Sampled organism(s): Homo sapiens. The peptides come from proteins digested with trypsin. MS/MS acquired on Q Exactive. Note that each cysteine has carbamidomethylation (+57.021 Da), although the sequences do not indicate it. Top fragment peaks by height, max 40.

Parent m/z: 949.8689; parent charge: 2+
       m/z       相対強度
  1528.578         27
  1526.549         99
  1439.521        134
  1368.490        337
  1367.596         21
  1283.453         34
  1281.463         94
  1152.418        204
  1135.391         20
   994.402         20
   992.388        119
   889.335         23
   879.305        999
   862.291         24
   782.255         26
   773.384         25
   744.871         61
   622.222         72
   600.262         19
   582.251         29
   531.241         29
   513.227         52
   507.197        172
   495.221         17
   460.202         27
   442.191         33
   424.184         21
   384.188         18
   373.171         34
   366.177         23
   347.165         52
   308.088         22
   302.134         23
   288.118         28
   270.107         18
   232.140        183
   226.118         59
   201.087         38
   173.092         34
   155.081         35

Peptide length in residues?
The peptide is 17 residues long.

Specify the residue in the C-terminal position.
It is arginine (R).

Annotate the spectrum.
m/z 232.140: y2 +GR
m/z 347.165: y3 +N[+0.9840]
m/z 507.197: y4 +C
m/z 622.222: y5 +D
m/z 782.255: y6 +C
m/z 879.305: y7 +P
m/z 992.388: y8 +L
m/z 1152.418: y9 +C
m/z 1281.463: y10 +E
m/z 1368.490: y11 +S
m/z 1439.521: y12 +A
m/z 1526.549: y13 +S
m/z 173.092: b2 +AT
m/z 373.171: b4 +AE
m/z 460.202: b5 +S
m/z 531.241: b6 +A
m/z 1135.391: y9-NH3
m/z 155.081: b2-H2O
m/z 226.118: b3-H2O
m/z 442.191: b5-H2O
m/z 513.227: b6-H2O
m/z 600.262: b7-H2O
m/z 889.335: b9-H2O
m/z 201.087: int(AE)
m/z 270.107: int(AES-H2O)
m/z 288.118: int(AES)
m/z 302.134: int(TAE)

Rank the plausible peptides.
ATAESASECLPCDCN[+0.9840]GR
Match confidence: confident, 99%
Competing matches: nothing close

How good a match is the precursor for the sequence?
Using the theoretical m/z of 949.8693, one obtains an error of -0.4 ppm.

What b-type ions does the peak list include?
b2, b4, b5 and b6.

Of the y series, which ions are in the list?
y2, y3, y4, y5, y6, y7, y8, y9, y10, y11, y12 and y13.